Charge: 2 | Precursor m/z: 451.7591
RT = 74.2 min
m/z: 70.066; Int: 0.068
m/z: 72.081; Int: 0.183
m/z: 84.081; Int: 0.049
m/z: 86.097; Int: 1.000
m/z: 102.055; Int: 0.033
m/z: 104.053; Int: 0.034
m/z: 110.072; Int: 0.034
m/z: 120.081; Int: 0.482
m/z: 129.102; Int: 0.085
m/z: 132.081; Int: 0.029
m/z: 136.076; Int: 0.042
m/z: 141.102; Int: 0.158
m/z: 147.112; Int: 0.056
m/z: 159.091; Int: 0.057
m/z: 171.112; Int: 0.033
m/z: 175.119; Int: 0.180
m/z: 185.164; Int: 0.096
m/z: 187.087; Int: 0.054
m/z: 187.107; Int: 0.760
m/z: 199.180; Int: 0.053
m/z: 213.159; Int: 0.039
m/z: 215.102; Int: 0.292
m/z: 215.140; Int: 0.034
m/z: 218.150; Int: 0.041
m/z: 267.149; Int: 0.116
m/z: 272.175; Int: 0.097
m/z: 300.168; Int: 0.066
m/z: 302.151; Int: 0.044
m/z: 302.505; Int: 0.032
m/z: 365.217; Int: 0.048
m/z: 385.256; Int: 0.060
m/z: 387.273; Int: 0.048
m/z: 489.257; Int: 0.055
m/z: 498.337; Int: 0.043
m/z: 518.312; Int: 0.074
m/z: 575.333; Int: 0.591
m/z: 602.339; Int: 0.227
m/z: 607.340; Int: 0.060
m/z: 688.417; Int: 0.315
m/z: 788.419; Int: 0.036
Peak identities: 175.12 = y1 +R; 387.27 = y3 +LV; 518.31 = y4 +M; 575.33 = y5 +G; 688.42 = y6 +I; 215.10 = b2 +DV; 187.11 = a2; 171.11 = internal IG; 185.16 = internal VI-CO; 213.16 = internal VI; 302.15 = internal IGM; 72.08 = imm(V); 86.10 = imm(L/I); 104.05 = imm(M)
Putative peptide: DVIGMLVR
Certainty: high, 99%
Modified residues: none; Chemical formula: C39H71N11O11S; Monoisotopic mass: 901.5055 Da; Precursor mass error: -2.1 ppm; Matched intensity: 64%; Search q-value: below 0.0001; Neutral mass: 901.504 Da; Order taken from the database: D1-V2, L6-V7

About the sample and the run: Biological source: Nasonia vitripennis. Protease: trypsin. The instrument was Q Exactive HF.